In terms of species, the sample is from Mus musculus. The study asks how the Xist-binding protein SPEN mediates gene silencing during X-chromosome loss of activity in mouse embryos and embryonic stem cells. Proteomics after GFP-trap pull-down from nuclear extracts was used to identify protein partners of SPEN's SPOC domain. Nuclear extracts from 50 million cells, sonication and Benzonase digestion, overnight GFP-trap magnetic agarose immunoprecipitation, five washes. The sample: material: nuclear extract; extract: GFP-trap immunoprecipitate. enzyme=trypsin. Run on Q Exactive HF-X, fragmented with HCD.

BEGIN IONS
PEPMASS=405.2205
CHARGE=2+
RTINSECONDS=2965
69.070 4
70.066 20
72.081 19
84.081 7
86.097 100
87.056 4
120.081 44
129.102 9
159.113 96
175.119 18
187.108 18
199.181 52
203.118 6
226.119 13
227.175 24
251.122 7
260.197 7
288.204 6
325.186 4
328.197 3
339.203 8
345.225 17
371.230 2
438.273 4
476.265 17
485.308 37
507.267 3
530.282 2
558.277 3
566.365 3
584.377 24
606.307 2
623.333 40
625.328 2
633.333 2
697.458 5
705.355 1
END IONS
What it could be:
1. SVFMGLR | 0.99
Mods: none; Molecular formula: C36H60N10O9S; Calculated monoisotopic mass: 808.4265 Da; Precursor mass error: -0.1 ppm; Bonds covered: 5 of 6; Neutral mass: 808.426 Da; Order not shown by the fragments: S1-V2
Marked peaks: 72.081 is immonium V | 86.097 is immonium L/I | 120.081 is immonium F | 159.113 is a2 | 175.119 is y1 | 187.108 is b2 | 288.204 is y2 | 328.197 is y3-NH3 | 345.225 is y3 | 476.265 is y4 | 606.307 is y5-NH3 | 623.333 is y5